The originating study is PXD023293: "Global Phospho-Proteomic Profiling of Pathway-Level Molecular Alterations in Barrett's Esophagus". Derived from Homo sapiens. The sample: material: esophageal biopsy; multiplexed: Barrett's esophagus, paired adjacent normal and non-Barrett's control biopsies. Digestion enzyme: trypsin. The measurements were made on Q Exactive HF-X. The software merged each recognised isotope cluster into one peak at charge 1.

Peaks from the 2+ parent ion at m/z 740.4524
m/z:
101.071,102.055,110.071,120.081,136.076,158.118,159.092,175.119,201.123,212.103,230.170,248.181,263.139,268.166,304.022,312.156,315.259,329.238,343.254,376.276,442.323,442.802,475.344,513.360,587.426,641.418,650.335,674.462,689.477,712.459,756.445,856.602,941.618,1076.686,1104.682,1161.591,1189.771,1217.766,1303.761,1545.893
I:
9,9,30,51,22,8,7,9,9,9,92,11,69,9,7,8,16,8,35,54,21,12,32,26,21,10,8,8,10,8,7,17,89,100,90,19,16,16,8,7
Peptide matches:
1. [TMT6plex]-K[TMT6plex]SPIGYLPF (confidence 99%)
Formula: C67[13C]8H116N12[15N]2O16 | Precursor error: -0.0 ppm | Matched intensity: 60% | Bonds covered: 6 of 8 | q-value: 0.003 | Taxon: Homo sapiens | Observed mass: 1478.890 Da
Annotation: 1076.686 = a6, 230.170 = whole tag, 1104.682 = b6, 941.618 = b5, 263.139 = y2, 120.081 = immonium F, 136.076 = immonium Y, 587.426 = b1, 1189.771 = a7, 1217.766 = b7, 442.802 = b4++, 268.166 = int(PIG), 674.462 = b2